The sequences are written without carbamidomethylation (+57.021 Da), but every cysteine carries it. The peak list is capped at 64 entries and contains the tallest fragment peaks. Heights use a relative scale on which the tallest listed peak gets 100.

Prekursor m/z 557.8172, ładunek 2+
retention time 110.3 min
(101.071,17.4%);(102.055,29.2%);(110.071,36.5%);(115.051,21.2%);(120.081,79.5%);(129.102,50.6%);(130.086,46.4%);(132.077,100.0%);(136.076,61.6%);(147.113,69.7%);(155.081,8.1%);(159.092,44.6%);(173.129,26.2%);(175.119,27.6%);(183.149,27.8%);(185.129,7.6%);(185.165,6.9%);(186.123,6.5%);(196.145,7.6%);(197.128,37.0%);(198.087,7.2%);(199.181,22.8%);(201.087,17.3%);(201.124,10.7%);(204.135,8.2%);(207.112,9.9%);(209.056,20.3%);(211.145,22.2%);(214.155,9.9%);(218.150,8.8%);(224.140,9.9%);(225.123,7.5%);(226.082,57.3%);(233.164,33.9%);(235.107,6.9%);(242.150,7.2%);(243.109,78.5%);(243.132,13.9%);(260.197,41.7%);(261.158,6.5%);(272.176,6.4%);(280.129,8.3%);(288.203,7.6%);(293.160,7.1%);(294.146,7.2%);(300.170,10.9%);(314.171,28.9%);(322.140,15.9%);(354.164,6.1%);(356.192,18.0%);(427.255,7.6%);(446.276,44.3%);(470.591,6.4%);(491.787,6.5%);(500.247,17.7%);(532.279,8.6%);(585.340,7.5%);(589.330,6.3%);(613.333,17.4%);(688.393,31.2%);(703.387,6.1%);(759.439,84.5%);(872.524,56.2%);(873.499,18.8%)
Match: NQLAELWLK
Match probability: 99%
Elemental formula: C52H83N13O14
Theoretical neutral mass: 1113.6182 Da
Mass error: +1.4 ppm
Share of listed intensity explained: 45%
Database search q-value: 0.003
Species: Homo sapiens
Observed mass: 1113.620 Da
Specificity: one end was not made by the enzyme
Residues whose order the peaks leave open: N1-Q2, A4-L6
Annotation:
y6 759.439
b2 243.109
y1 147.113
b2-NH3 226.082
y7 872.524
y1-H2O 129.102
y1-NH3 130.086
immonium W 159.092
y3 446.276
y2 260.197
immonium E 102.055
internal-LAE 314.171
b3 356.192
internal-AELW 500.247
immonium Q 101.071
internal-LAEL 427.255
y8-H2O 2+ 491.787

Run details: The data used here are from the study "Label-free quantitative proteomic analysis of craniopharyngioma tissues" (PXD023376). Species: Homo sapiens. Sample conditions: material: tumor tissue; clinical group: papillary craniopharyngioma. Proteins were proteolysed with trypsin. The peptide ions were fragmented by HCD; the mass spectrometer was Q Exactive Plus.